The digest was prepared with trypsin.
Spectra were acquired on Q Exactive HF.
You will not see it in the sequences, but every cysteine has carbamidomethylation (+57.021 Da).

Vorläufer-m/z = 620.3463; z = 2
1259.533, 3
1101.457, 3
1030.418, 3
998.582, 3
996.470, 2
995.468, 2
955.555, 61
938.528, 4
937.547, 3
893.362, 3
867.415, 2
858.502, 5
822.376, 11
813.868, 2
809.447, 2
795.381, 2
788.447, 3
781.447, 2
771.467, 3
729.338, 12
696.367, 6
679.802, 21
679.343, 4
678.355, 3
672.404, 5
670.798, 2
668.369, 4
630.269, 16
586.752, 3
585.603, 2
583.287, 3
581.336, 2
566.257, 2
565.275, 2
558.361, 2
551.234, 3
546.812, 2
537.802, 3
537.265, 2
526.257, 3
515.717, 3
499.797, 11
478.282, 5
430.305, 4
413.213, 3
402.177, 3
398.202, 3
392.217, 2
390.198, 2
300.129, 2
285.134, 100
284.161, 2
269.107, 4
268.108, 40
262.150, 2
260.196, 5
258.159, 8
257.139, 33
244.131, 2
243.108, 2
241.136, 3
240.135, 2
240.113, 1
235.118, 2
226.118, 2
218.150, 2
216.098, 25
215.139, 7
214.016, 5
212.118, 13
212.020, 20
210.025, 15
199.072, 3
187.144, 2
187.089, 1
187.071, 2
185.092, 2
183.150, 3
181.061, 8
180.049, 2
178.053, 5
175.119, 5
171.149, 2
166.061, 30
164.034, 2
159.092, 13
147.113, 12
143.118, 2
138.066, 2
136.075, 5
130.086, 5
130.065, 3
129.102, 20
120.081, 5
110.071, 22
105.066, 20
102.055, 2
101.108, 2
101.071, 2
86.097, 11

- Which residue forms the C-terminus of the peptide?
  Lysine, symbol K.

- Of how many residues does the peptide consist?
  Length: 11 residues.

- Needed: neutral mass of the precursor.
  By the relation M = (m/z − 1.00728) × 2, M is 1238.678 Da.

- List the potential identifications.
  {"FHPSVNQGILK": 0.99}

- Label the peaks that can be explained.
  86.097 Imm-L/I, 101.071 Imm-Q, 101.108 Imm-K, 110.071 Imm-H, 120.081 Imm-F, 129.102 y1-18, 130.086 y1-17, 147.113 y1, 257.139 a2, 260.196 y2, 284.161 int PSV, 285.134 b2, 300.129 int NQG, 398.202 int PSVN, 413.213 int NQGI, 430.305 y4, 478.282 y9(2+), 537.802 y10-18(2+), 546.812 y10(2+), 558.361 y5, 583.287 int PSVNQG, 672.404 y6, 771.467 y7, 858.502 y8, 867.415 b8, 937.547 y9-18, 938.528 y9-17, 955.555 y9

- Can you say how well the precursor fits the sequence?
  With a calculated m/z of 620.3459, the error comes to +0.7 ppm.